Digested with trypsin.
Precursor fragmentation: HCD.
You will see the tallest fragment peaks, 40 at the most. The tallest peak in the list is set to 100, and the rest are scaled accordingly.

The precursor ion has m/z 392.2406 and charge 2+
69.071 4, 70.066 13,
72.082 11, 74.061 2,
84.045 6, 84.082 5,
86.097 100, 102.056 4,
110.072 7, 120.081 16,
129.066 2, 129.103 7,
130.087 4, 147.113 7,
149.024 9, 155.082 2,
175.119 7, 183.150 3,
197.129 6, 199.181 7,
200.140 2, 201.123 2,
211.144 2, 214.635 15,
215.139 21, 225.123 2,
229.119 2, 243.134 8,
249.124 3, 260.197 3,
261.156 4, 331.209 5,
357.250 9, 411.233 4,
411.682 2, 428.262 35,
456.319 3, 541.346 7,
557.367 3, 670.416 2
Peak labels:
* 175.119 = y(1)
* 331.209 = y(3)
* 428.262 = y(4)
* 214.635 = y(4) 2+
* 541.346 = y(5)
* 243.134 = b(2)
* 411.233 = y(4)-NH3
* 225.123 = b(2)-H2O
* 102.056 = a(1)
* 215.139 = a(2)
* 155.082 = internal-PG
* 183.150 = internal-IP-CO
* 211.144 = internal-IP
* 70.066 = imm P
* 72.082 = imm V
* 84.045 = imm E-H2O
* 86.097 = imm L/I
Assignment: EIIPGVR
Assignment confidence: fairly high, 90%
Also possible: none close
Mods: none
Theoretical neutral mass: 782.4650 Da
Matched intensity: 69%
Bonds covered: 4 of 6
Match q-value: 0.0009
Neutral mass: 782.467 Da
Residues whose order the peaks leave open: E1-I2, G5-V6